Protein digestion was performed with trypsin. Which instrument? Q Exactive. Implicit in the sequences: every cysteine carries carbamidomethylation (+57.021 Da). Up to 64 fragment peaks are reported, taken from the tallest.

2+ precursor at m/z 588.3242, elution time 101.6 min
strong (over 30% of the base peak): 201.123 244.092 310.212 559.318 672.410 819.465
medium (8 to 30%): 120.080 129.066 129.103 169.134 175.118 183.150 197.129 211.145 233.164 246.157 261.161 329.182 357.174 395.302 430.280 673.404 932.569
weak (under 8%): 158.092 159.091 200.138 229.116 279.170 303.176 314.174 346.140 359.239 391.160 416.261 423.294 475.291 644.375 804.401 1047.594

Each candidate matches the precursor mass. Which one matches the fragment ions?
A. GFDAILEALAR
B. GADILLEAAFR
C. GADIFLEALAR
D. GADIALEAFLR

C, GADIFLEALAR. A count of matched b and y ions gives 7 for A, 7 for B, 12 for C and 7 for D.

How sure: 0.99
Matched peaks: 175.118 is y1, 246.157 is y2, 359.239 is y3, 430.280 is y4, 559.318 is y5, 672.410 is y6, 819.465 is y7, 932.569 is y8, 1047.594 is y9, 129.066 is b2, 244.092 is b3, 357.174 is b4, 158.092 is y1-17, 329.182 is a4, 201.123 is internal DI-28, 229.116 is internal DI, 233.164 is internal IF-28, 261.161 is internal IF, 314.174 is internal LEA, 120.080 is immonium F